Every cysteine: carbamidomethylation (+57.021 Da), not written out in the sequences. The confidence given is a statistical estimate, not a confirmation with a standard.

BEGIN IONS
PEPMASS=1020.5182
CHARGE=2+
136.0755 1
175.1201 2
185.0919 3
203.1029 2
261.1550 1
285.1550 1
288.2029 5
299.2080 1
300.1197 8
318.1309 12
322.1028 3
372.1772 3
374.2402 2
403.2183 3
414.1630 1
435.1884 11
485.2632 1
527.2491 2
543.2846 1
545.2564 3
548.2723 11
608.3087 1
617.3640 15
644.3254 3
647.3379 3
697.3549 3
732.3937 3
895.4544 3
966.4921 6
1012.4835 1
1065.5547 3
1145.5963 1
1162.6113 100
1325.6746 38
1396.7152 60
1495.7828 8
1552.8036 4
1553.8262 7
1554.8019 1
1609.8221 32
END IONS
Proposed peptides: {"TTDIGGVAYPVAYDTVELR": "confident"}
Modified residues: none
Chemical formula: C91H142N22O31
Precursor mass error: +0.3 ppm
Bonds covered: 15 of 18
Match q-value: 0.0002
Marked peaks: 1162.6113 y10 | 1396.7152 y12 | 1325.6746 y11 | 1609.8221 y15 | 617.3640 y5 | 318.1309 b3 | 1495.7828 y13 | 300.1197 b3-H2O | 966.4921 y8 | 288.2029 y2 | 1552.8036 y14 | 185.0919 b2-H2O | 895.4544 y7 | 697.3549 b8-H2O | 545.2564 b6 | 1065.5547 y9 | 732.3937 y6 | 644.3254 b7 | 203.1029 b2 | 175.1201 y1 | 527.2491 b6-H2O | 136.0755 immonium Y | 1145.5963 b12 | 285.1550 internal-GGVA

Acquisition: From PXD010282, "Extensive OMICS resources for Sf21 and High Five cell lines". Species listed for the study: Spodoptera frugiperda and Trichoplusia ni. Recorded for this sample: strain: High Five; material: cells; extract: tryptic peptides, high pH reversed-phase prefractionated; method: MaxQuant Andromeda peak list, HCD FTMS. Proteins were proteolysed with trypsin. The software merged each recognised isotope cluster into one peak at charge 1.